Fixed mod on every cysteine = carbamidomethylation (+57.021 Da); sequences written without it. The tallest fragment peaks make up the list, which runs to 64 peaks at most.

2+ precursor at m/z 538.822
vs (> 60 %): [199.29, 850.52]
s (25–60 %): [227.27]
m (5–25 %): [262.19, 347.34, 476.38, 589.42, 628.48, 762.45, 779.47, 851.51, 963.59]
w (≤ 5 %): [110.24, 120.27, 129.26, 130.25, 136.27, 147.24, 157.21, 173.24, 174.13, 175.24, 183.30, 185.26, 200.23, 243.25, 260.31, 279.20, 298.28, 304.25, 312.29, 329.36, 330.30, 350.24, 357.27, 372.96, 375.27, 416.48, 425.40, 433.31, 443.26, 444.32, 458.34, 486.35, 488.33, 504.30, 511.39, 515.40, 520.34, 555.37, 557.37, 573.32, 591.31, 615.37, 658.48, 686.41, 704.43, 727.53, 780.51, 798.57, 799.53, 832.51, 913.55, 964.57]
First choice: LLAW(kyn)LESIK, probability 0.90
PTMs: oxidation to kynurenine on W4 | Chemical formula: C51H85N11O14 | Matched intensity: 76% | Measured neutral mass: 1075.629 Da
Fragment matches: 147.24 (y1 +K); 260.31 (y2 +I); 347.34 (y3 +S); 476.38 (y4 +E); 589.42 (y5 +L); 779.47 (y6 +W(kyn)); 850.52 (y7 +A); 963.59 (y8 +L); 227.27 (b2 +LL); 298.28 (b3 +A); 488.33 (b4 +W(kyn)); 129.26 (y1-H2O); 330.30 (y3-NH3); 458.34 (y4-H2O); 762.45 (y6-NH3); 832.51 (y7-H2O); 199.29 (a2); 780.51 (y6 M+1); 851.51 (y7 M+1); 964.57 (y8 M+1)

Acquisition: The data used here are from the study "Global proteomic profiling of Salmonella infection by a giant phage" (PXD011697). The sample was prepared from Salmonella phage SPN3US. Recorded for this sample: material: cells; medium: M9CA medium with glucose. The digesting enzyme was trypsin. MS instrument: Orbitrap Fusion Lumos. Fragment m/z values are accurate only to about 0.5.